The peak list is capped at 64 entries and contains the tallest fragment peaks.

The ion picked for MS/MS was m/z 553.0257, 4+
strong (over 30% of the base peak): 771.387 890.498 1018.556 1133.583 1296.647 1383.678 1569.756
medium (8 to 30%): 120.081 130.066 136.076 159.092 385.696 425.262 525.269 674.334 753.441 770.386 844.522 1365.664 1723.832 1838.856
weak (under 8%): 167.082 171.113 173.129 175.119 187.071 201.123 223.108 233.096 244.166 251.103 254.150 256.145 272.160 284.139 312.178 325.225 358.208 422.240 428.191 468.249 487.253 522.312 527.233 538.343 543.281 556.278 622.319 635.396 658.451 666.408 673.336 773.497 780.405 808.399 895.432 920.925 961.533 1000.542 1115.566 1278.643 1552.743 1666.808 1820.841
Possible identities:
1. LGTVDGPWSYDGAHSQIIHR - 99%
Modified residues: none; Molecular formula: C98H145N29O30; Calculated monoisotopic mass: 2208.0712 Da; Bonds covered: 18 of 19; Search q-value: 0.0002; Protein: Polypeptide N-acetylgalactosaminyltransferase (LOC113497274, A0A7E5VWR5); Residues: 531-550; Protein's organism: Trichoplusia ni; Precursor neutral mass: 2208.074 Da; Order not fixed by the main ion series: L1-G2
Peaks accounted for: immonium Y = 136.076, immonium W = 159.092, b2 = 171.113, int(TV-CO) = 173.129, y1 = 175.119, int(TV) = 201.123, int(SY-CO) = 223.108, a3 = 244.166, int(SY) = 251.103, b3-H2O = 254.150, int(PW-CO) = 256.145, b3 = 272.160, int(PW) = 284.139, y2 = 312.178, y3 = 425.262, int(GPWS) = 428.191, b5-H2O = 468.249, b6-H2O = 525.269, y4 = 538.343, b6 = 543.281, y14 3+ = 556.278, b7-H2O = 622.319, y5 = 666.408, y6 = 753.441, b8-H2O = 808.399, y7 = 890.498, b9-H2O = 895.432, y8 = 961.533, y9-H2O = 1000.542, y9 = 1018.556, y10-H2O = 1115.566, y10 = 1133.583, y11-H2O = 1278.643, y11 = 1296.647, y12-H2O = 1365.664, y12 = 1383.678, y13-NH3 = 1552.743, y13 = 1569.756, y14 = 1666.808, y15 = 1723.832, y16-H2O = 1820.841, y16 = 1838.856

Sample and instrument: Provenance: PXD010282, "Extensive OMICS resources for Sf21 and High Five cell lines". Species listed for the study: Spodoptera frugiperda and Trichoplusia ni. The sample: strain: High Five; material: cells; extract: tryptic peptides, high pH reversed-phase prefractionated; method: MaxQuant Andromeda peak list, HCD FTMS. Protease: trypsin. Fragment m/z values are singly charged equivalents where a charge could be assigned, and as recorded otherwise.